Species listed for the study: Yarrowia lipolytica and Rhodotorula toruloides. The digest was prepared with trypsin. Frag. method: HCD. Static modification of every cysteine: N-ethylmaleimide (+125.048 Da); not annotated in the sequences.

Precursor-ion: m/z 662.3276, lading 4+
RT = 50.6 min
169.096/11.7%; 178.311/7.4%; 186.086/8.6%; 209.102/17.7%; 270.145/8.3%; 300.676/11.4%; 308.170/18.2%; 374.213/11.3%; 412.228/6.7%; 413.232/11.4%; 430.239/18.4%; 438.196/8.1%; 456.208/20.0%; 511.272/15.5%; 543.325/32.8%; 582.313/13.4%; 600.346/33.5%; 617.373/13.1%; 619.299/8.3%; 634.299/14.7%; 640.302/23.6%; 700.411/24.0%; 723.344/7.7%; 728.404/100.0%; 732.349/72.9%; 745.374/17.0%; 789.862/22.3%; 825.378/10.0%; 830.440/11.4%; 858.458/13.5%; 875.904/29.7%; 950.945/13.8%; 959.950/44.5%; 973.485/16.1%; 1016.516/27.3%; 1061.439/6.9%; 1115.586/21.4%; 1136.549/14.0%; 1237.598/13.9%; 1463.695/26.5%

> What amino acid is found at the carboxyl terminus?
Residue: arginine (R).

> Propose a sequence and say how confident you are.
{"RSVSLGQPATADPETYDLYAHAQR": "99%"}

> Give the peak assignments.
internal-PA 169.096, internal-GQ 186.086, internal-PAT 270.145, b6^2 300.676, y3 374.213, b4-H2O 412.228, b8^2 413.232, b4 430.239, internal-PATAD 456.208, y4 511.272, b5 543.325, y5 582.313, b6 600.346, y10^2 619.299, y17^3 640.302, a7 700.411, y12-H2O^2 723.344, b7 728.404, y12^2 732.349, y6 745.374, y13^2 789.862, y14^2 825.378, y7 858.458, y15^2 875.904, y17-H2O^2 950.945, y17^2 959.950, y8 973.485, y9 1136.549, y10 1237.598, y12 1463.695
Looks chimeric with: AHVWGIEQDLR, 2+, precursor 662.34. Ions: b2 209.102, b3 308.170, y7 830.440, y8 1016.516, y9 1115.586